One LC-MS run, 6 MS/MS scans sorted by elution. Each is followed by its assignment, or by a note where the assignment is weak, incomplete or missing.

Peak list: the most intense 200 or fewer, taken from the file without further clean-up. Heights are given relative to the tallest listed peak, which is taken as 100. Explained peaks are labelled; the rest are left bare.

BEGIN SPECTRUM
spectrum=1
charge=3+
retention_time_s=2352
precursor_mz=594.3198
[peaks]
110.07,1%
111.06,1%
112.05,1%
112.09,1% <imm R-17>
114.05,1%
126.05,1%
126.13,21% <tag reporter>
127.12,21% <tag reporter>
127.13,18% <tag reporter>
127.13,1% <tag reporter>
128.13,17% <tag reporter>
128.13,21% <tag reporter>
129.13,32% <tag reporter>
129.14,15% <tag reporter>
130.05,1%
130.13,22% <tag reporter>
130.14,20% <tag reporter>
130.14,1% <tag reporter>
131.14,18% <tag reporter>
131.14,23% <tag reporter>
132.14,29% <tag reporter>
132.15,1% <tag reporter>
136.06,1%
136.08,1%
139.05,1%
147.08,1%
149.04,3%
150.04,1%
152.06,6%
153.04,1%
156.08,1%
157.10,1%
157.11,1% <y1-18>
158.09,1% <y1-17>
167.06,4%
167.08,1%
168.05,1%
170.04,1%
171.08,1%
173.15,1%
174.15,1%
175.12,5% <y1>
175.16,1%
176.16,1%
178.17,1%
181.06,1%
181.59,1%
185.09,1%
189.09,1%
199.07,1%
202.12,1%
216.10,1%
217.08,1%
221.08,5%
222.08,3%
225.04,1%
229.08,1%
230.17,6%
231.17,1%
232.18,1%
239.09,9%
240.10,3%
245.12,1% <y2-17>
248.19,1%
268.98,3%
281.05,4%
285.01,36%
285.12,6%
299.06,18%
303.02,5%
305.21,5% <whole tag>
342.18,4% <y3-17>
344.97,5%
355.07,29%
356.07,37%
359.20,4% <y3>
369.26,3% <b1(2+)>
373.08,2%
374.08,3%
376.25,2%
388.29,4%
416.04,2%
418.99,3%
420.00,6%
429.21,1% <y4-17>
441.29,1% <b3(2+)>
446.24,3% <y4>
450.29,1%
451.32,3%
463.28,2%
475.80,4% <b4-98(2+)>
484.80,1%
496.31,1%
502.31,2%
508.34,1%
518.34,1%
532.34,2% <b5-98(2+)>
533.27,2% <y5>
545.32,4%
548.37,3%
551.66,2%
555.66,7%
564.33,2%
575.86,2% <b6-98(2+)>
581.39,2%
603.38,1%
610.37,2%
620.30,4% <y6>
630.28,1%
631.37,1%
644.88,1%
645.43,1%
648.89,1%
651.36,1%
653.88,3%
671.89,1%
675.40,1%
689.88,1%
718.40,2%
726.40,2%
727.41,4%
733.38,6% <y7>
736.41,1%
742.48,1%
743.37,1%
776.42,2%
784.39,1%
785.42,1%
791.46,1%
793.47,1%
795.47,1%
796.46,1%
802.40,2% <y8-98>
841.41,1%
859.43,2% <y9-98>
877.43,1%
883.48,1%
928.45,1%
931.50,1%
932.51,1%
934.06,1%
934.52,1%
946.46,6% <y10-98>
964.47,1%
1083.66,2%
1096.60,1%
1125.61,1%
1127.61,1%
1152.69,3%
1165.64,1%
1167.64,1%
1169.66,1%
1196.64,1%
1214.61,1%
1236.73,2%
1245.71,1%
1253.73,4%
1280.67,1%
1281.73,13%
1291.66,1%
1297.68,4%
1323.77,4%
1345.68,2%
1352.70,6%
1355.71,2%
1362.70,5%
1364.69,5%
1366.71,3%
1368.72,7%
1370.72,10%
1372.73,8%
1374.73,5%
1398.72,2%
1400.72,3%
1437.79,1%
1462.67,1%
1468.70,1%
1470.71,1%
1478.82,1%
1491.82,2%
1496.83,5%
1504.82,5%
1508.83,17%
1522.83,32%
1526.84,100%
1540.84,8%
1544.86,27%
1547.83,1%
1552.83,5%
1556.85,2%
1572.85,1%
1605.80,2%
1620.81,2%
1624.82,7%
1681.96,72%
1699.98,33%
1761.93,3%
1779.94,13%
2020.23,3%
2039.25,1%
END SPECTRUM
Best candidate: (+304.21)-K(+304.21)SGS(+79.97)ISSSPSR
How sure: fairly high
Formula: C59[13C]14H128N17[15N]4O27P
Precursor mass error: -0.1 ppm
Cleavages seen: 8 of 10
Source protein: Delta(14)-sterol reductase LBR (Lbr, Q3U9G9)

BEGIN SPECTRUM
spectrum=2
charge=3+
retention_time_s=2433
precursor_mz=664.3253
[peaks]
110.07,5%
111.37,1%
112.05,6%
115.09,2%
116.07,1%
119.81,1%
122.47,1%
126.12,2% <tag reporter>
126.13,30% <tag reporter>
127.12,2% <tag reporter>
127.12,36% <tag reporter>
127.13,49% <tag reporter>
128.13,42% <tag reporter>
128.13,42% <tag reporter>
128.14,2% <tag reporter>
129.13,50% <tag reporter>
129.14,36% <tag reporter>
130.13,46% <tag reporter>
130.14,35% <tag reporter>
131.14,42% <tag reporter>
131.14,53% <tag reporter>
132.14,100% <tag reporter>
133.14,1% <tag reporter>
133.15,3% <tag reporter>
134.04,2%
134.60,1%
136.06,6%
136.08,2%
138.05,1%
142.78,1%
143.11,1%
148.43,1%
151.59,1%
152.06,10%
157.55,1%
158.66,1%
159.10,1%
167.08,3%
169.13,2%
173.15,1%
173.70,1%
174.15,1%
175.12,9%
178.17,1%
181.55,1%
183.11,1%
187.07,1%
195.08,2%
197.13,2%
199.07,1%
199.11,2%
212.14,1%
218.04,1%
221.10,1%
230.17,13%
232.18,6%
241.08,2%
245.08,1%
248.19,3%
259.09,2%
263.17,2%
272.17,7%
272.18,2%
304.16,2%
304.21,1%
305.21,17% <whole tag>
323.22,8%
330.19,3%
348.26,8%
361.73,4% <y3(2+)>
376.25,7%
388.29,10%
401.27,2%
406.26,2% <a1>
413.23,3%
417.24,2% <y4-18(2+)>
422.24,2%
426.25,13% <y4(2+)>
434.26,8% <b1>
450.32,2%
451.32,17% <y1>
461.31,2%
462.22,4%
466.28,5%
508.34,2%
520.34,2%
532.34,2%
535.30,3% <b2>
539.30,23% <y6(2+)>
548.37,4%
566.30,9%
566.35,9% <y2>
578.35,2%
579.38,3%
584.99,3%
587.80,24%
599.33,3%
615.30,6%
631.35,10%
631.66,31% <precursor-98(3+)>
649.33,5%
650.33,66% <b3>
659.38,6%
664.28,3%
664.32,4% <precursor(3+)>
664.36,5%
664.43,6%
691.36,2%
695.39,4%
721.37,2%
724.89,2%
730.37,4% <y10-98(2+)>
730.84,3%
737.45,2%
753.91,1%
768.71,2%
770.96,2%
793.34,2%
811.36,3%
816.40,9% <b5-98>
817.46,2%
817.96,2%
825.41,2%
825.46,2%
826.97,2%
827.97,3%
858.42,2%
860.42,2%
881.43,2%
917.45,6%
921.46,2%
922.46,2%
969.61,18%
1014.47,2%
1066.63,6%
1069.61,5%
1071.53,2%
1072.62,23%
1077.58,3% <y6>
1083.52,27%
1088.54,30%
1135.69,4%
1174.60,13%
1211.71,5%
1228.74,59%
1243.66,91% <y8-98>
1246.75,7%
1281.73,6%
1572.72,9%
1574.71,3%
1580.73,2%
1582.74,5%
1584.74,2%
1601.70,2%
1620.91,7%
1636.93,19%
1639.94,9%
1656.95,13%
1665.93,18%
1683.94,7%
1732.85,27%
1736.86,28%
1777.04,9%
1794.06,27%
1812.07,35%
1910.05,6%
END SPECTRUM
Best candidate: (+304.21)-ETDPS(+79.97)PEERDK(+304.21)
How sure: high
Formula: C68[13C]14H134N17[15N]4O33P
Precursor mass error: -0.0 ppm
Cleavages seen: 8 of 10
Source protein: Band 4.1-like protein 1 (Epb41l1, Q9Z2H5)

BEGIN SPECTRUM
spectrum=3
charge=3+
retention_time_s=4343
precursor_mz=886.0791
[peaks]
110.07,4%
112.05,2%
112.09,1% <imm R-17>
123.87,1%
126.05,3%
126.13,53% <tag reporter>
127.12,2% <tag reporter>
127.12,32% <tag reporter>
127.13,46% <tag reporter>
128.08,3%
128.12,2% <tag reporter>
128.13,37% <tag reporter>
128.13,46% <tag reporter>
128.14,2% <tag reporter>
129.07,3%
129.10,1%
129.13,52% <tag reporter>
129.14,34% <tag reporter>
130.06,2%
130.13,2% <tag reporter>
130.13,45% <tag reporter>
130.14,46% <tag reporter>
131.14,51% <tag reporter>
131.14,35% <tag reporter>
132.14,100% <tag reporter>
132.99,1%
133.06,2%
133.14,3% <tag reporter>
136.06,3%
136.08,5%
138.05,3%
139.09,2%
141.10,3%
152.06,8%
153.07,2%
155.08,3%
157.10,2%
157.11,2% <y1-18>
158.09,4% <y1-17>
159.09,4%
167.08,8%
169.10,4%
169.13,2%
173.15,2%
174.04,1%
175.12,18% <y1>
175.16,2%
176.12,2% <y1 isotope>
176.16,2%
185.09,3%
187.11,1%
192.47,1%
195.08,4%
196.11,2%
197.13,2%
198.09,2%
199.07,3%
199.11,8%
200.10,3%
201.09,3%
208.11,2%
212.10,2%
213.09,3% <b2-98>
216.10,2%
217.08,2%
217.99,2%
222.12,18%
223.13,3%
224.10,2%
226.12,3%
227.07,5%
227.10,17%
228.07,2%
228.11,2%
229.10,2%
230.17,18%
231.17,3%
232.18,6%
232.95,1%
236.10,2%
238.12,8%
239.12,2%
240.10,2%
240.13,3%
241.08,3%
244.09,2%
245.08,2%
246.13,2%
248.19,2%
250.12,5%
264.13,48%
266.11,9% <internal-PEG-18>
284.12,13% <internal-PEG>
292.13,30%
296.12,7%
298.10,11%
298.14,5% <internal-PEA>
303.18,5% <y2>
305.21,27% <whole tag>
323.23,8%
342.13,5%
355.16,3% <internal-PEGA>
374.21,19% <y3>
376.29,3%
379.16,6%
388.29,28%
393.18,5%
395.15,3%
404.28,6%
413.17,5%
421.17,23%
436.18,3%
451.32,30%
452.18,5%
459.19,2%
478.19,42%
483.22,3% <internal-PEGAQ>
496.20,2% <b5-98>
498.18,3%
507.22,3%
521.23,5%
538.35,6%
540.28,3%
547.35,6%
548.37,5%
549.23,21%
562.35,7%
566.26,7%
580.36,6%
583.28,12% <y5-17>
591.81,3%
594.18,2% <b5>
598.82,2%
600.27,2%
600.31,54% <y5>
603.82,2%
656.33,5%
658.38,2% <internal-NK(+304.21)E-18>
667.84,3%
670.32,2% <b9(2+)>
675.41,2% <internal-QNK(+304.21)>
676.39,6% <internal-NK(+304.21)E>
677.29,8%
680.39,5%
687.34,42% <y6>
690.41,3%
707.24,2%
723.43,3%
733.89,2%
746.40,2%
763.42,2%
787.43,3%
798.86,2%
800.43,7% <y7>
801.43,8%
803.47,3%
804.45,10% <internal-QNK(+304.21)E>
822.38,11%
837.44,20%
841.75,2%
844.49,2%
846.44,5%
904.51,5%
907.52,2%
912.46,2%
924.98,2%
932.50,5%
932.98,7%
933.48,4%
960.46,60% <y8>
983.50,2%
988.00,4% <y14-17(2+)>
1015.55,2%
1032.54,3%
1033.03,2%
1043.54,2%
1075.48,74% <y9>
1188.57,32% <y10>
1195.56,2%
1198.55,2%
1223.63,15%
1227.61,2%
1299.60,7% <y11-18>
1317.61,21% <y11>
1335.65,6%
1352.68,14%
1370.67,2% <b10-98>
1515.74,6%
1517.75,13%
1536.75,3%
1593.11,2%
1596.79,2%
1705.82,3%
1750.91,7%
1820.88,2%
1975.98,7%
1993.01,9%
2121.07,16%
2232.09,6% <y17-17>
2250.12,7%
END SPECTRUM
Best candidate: (+42.01)-TS(+79.97)PEGAQNK(+304.21)EIDC(+57.02)LSPEAQR
How sure: fairly high
Close rivals: (+42.01)-T(+79.97)SPEGAQNK(+304.21)EIDC(+57.02)LSPEAQR (very low)
Formula: C100[13C]7H176N29[15N]2O43PS
Precursor mass error: -0.7 ppm
Cleavages seen: 11 of 19
Source protein: Leucine-rich repeat flightless-interacting protein 1 (Lrrfip1, Q3UZ39)

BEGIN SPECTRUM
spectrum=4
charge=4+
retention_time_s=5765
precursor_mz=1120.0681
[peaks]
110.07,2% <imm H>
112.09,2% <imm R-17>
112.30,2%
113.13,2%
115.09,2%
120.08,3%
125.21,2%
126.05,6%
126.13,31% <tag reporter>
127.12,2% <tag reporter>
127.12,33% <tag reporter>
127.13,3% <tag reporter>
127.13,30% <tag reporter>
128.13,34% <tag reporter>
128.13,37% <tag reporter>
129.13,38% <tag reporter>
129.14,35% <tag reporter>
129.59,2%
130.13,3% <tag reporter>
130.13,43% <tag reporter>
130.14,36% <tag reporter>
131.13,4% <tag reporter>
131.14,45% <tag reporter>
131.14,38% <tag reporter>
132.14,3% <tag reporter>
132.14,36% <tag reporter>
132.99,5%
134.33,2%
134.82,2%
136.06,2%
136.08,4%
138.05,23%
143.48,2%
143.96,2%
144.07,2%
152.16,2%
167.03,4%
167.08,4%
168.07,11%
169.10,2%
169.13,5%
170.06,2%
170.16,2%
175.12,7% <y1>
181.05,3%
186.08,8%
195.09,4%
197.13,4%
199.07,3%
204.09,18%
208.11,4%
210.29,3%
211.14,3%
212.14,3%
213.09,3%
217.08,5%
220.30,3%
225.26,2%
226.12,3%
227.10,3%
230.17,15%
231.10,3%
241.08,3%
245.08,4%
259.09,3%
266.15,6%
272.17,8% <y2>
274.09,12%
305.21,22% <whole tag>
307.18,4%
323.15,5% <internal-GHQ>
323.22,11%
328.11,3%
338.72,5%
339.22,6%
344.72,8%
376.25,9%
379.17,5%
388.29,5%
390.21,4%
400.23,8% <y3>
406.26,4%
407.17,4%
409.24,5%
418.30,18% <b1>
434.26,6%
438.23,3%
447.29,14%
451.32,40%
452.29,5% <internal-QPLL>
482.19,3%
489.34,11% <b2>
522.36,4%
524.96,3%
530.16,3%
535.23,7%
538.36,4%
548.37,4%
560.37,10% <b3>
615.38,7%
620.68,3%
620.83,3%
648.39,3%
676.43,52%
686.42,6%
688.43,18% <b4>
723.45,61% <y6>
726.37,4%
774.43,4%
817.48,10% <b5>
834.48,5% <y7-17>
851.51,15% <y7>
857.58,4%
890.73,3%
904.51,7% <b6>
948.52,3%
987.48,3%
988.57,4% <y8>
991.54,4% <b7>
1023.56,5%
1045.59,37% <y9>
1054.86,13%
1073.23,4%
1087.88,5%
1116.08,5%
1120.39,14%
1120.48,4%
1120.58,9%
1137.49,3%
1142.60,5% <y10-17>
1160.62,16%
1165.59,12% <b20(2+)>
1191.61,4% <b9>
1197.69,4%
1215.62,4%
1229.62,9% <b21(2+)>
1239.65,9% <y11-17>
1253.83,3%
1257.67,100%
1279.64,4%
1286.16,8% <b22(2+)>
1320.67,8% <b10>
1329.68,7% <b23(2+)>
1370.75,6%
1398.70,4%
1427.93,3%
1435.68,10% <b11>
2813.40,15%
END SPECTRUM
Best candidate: (+304.21)-LAAQESSEAEDVTVDRGPVAQLSSS(+79.97)PVLPNGHQPLLQPR
How sure: medium
Close rivals: (+304.21)-LAAQESSEAEDVTVDRGPVAQLSS(+79.97)SPVLPNGHQPLLQPR (very low)
Source protein: WASH complex subunit 2 (Washc2, Q6PGL7)

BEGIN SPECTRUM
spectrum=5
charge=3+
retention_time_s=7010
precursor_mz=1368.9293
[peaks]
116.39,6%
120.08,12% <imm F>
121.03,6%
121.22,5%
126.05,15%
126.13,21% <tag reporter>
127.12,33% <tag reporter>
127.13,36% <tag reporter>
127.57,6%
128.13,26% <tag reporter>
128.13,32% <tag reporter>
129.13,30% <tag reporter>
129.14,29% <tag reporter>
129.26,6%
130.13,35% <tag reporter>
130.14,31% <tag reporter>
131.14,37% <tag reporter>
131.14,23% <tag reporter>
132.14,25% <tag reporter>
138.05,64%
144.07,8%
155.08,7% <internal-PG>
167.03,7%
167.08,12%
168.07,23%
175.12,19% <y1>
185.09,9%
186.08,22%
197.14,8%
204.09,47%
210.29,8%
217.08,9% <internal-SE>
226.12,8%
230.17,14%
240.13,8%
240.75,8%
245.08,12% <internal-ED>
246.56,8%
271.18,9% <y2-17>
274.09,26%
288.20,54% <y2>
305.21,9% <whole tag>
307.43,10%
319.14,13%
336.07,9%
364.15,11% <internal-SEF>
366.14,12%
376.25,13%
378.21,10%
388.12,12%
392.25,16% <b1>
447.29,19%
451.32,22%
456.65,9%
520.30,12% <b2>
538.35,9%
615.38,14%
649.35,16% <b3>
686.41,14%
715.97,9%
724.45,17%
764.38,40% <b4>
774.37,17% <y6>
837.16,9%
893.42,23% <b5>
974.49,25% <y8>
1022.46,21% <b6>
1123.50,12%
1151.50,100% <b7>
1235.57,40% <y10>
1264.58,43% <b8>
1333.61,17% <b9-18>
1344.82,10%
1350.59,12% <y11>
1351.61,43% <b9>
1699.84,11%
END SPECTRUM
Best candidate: (+304.21)-SQEDEEEISTS(+79.97)PGVSEFVSDAFDTC(+57.02)SLNQEDLR
How sure: low
Close rivals: (+304.21)-SQEDEEEISTSPGVSEFVS(+79.97)DAFDTC(+57.02)SLNQEDLR (very low); (+304.21)-SQEDEEEISTSPGVS(+79.97)EFVSDAFDTC(+57.02)SLNQEDLR (very low)
Source protein: Synapse-associated protein 1 (Syap1, Q9D5V6)

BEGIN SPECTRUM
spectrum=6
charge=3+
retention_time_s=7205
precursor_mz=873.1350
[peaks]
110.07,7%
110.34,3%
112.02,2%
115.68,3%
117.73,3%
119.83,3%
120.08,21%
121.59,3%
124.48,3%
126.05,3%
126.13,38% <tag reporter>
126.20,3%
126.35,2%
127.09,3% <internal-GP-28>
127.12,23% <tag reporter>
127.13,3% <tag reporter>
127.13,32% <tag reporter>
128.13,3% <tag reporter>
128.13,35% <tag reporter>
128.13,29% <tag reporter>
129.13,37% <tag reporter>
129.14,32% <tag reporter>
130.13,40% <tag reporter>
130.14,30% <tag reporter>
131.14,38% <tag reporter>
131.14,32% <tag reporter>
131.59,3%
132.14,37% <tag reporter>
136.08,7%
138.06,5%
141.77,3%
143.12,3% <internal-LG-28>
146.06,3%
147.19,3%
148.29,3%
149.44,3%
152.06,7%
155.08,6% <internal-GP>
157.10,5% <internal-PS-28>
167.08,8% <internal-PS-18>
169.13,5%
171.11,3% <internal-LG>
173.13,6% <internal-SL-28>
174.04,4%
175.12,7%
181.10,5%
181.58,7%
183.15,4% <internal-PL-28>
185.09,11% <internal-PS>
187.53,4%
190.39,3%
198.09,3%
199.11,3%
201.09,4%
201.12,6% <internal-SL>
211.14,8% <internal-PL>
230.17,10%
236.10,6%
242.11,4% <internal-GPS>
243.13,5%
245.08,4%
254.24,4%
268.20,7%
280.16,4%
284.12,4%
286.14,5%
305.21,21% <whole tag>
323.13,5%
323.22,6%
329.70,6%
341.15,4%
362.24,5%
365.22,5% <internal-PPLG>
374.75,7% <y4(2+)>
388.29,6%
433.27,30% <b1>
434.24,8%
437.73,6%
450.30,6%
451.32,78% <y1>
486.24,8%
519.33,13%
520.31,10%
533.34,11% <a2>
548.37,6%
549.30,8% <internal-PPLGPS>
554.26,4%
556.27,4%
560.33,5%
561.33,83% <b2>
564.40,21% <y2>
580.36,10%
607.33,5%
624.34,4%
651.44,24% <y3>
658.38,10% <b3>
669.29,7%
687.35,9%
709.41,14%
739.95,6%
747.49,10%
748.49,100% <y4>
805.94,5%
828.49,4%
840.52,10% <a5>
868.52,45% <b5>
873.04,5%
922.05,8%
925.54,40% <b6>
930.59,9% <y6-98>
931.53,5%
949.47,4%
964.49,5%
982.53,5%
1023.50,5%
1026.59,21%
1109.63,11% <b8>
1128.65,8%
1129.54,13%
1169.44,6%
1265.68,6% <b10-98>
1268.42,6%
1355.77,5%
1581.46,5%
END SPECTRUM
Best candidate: (+304.21)-QQPPLGPSS(+79.97)SLLS(+79.97)LPSLK(+304.21)
How sure: low
Close rivals: (+304.21)-QQPPLGPSSS(+79.97)LLS(+79.97)LPSLK(+304.21) (low)
Source protein: TBC1 domain family member 10B (Tbc1d10b, Q8BHL3)

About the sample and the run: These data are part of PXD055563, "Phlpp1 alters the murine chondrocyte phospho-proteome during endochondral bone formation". Origin (species): Mus musculus. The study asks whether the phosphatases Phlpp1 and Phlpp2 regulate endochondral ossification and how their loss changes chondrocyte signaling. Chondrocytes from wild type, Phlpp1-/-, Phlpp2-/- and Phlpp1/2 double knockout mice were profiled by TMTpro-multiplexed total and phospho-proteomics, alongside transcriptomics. Conditions of this sample: material: chondrocytes; extract: phosphopeptide enriched (Fe-NTA); fraction: 04. Protein digestion was performed with trypsin. What were the spectra measured on? Orbitrap Fusion Lumos.